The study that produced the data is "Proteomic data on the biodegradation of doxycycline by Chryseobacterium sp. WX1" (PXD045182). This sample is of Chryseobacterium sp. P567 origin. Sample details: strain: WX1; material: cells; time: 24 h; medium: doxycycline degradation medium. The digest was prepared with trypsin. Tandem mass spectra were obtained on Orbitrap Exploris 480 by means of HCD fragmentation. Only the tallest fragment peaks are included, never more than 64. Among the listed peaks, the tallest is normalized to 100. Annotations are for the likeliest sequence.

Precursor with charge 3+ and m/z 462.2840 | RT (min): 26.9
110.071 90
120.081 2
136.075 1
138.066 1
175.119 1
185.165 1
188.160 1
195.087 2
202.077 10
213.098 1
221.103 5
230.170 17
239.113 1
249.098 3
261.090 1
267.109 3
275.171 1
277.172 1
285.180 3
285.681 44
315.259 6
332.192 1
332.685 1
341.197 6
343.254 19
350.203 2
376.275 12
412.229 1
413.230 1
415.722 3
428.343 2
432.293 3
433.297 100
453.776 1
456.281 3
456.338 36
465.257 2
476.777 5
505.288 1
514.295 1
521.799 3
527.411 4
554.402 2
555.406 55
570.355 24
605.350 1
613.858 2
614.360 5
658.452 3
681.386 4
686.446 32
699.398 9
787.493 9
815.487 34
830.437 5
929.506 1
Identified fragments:
| m/z | ion |
|---|---|
| 433.297 | y2 |
| 110.071 | H immonium |
| 555.406 | b3 |
| 285.681 | y3++ |
| 456.338 | b2 |
| 815.487 | b5 |
| 686.446 | b4 |
| 570.355 | y3 |
| 343.254 | b1 |
| 230.170 | intact tag |
| 376.275 | y1 |
| 699.398 | y4 |
| 787.493 | a5 |
| 341.197 | y4-H2O++ |
| 315.259 | a1 |
| 476.777 | b6++ |
| 830.437 | y5 |
| 681.386 | y4-H2O |
| 527.411 | a3 |
| 249.098 | EH-H2O internal |
| 456.281 | precursor-H2O+++ |
| 267.109 | EH internal |
| 658.452 | a4 |
| 521.799 | y7++ |
| 415.722 | y5++ |
| 428.343 | a2 |
| 465.257 | y6++ |
| 350.203 | y4++ |
| 195.087 | HG internal |
| 261.090 | ME internal |
| 929.506 | y6 |
| 239.113 | EH-CO internal |
| 505.288 | b7++ |
Possible identities:
- [TMT6plex]-IIVMEHGK[TMT6plex] (very high, 99%)
Chemical formula: C57[13C]8H111N13[15N]2O15S
Calculated mass: 1383.8314 Da
Precursor error: -0.9 ppm
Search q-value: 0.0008
Order not shown by the fragments: none